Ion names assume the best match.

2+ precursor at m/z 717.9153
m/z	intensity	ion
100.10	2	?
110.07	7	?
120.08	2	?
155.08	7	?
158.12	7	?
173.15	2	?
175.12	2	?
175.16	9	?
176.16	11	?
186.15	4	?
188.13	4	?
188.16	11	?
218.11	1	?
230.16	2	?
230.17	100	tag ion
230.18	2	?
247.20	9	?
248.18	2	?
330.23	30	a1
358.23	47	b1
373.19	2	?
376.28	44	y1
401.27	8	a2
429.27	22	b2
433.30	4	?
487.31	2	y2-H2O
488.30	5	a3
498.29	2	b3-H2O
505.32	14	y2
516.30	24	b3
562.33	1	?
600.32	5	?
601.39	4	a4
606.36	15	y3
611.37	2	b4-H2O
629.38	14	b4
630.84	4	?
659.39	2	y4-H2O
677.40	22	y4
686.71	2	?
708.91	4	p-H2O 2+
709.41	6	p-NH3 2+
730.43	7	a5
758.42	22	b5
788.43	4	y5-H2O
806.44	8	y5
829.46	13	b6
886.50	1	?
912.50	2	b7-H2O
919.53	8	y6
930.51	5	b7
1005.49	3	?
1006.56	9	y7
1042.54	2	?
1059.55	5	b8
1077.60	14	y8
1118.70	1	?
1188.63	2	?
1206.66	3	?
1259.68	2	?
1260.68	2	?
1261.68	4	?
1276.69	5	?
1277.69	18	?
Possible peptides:
* (+229.16)-QASLEATEK(+229.16) | 99%
Mods: a TMT 6/10/11-plex tag on the N-terminus and a TMT 6/10/11-plex tag on K9 | Formula: C56[13C]8H109N13[15N]2O21 | Theoretical neutral mass: 1433.8132 Da | Mass error: +2.0 ppm | Share of listed intensity explained: 76% | Cleavages seen: 8 of 8 | Protein match: Golgb1 protein (Golgb1, B2RWW2) | Location: 1758-1766 | Protein's organism: Mus musculus | Observed mass: 1433.816 Da | Residues the ladder does not order: none

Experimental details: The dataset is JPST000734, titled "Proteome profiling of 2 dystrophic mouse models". Organism: Mus musculus. Conditions of this sample: strain: C57BL/6 background; material: tibialis anterior muscle; health: mixed: healthy and Duchenne muscular dystrophy models; multiplexed genotypes: wild type, mdx, mdx52 (3 mice each); fraction: IEF fraction 56. Proteolytic enzyme: trypsin. MS instrument: Q Exactive | fragmentation: HCD.